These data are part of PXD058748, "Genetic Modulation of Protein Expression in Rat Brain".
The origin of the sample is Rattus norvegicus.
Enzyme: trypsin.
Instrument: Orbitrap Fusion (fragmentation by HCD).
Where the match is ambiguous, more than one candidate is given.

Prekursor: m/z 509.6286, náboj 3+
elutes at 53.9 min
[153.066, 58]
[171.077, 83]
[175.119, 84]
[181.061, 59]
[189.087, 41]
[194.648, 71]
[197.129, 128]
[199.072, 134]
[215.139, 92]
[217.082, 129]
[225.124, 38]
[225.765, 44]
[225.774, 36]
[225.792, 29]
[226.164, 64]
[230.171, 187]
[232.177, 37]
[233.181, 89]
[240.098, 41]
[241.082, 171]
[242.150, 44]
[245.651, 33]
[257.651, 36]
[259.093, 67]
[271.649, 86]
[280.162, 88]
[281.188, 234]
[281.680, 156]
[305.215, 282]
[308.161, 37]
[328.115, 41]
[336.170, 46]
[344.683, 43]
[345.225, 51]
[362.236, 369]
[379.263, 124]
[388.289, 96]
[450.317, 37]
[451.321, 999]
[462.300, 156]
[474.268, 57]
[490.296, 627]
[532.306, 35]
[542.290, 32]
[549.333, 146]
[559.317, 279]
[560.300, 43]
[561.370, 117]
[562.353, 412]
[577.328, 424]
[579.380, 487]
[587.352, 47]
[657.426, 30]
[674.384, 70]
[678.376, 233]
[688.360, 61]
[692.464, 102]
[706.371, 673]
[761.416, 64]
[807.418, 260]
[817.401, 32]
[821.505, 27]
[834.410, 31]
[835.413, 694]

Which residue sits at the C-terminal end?
Lysine, written K.

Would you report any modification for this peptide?
Yes. To be listed: a TMTpro tag on the N-terminus and a TMTpro tag on K8.

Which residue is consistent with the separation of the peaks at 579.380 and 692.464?
Delta = 113.084; match: leucine or isoleucine (L/I) (residue mass 113.084).

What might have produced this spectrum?
(tmtpro)-GQSEEIQK(tmtpro)
Posterior probability: 99%

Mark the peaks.
189.087 (internal SE-CO); 199.072 (internal SE-H2O); 217.082 (internal SE); 226.164 (y1++); 241.082 (internal EE-H2O); 242.150 (internal IQ); 259.093 (internal EE); 281.680 (y2-NH3++); 305.215 (whole tag); 362.236 (b1); 451.321 (y1); 462.300 (a2); 490.296 (b2); 549.333 (a3); 559.317 (b3-H2O); 560.300 (b3-NH3); 561.370 (y2-H2O); 562.353 (y2-NH3); 577.328 (b3); 579.380 (y2); 678.376 (a4); 688.360 (b4-H2O); 692.464 (y3); 706.371 (b4); 807.418 (a5); 817.401 (b5-H2O); 821.505 (y4); 835.413 (b5)

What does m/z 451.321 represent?
mz=451.321; ion=y1; description=the last residue (K), charge 1+

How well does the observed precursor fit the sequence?
We calculate m/z 509.6272, so the error is +2.8 ppm.

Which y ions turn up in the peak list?
y1, y2, y3 and y4.

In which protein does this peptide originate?
Large ribosomal subunit protein eL24 (Rpl24, P83732), residues 62 to 69.